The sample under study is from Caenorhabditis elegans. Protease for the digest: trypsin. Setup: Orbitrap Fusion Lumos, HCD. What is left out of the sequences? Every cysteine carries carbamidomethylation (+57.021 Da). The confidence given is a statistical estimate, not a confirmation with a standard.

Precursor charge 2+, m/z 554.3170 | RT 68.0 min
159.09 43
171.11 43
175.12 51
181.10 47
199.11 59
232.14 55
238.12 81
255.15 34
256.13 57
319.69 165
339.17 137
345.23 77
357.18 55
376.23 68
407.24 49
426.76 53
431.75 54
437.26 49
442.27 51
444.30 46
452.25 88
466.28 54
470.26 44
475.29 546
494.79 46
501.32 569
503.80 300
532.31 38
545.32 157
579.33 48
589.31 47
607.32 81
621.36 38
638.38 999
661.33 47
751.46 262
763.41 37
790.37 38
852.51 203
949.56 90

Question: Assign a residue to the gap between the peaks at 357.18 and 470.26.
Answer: Peak-to-peak difference 113.08; matches leucine or isoleucine (L/I), residue mass 113.08.

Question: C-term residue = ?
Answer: R, arginine.

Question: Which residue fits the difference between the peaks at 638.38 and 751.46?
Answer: The peaks are 113.08 apart, matching leucine or isoleucine (L/I) with residue mass 113.08.

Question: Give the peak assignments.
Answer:
175.12: y1 +R
232.14: y2 +G
345.23: y3 +I
444.30: y4 +V
501.32: y5 +G
638.38: y6 +H
319.69: y6 2+
751.46: y7 +L
376.23: y7 2+
852.51: y8 +T
426.76: y8 2+
949.56: y9 +P
475.29: y9 2+
503.80: y10 2+ +G
256.13: b3 +TGP
357.18: b4 +T
470.26: b5 +L
607.32: b6 +H
763.41: b8 +GV
621.36: y6-NH3
466.28: y9-H2O 2+
494.79: y10-H2O 2+
238.12: b3-H2O
339.17: b4-H2O
452.25: b5-H2O
589.31: b6-H2O
442.27: a5
579.33: a6
545.32: precursor-H2O 2+
171.11: int(IG)
181.10: int(PT-H2O)
199.11: int(PT)

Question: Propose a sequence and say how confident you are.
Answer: TGPTLHGVIGR
Confidence: almost certain, 99%
Runners-up: none close

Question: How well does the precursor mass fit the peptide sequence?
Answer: Theory gives m/z 554.3171; the error is then -0.2 ppm.

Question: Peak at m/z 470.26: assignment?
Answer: m/z 470.26 is labelled b5, which refers to the first 5 residues (TGPTL), charge 1+.

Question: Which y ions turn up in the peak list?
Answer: y1, y2, y3, y4, y5, y6, y7, y8, y9 and y10.

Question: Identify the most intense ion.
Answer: The signal at m/z 638.38 corresponds to y6, namely the last 6 residues (HGVIGR), charge 1+.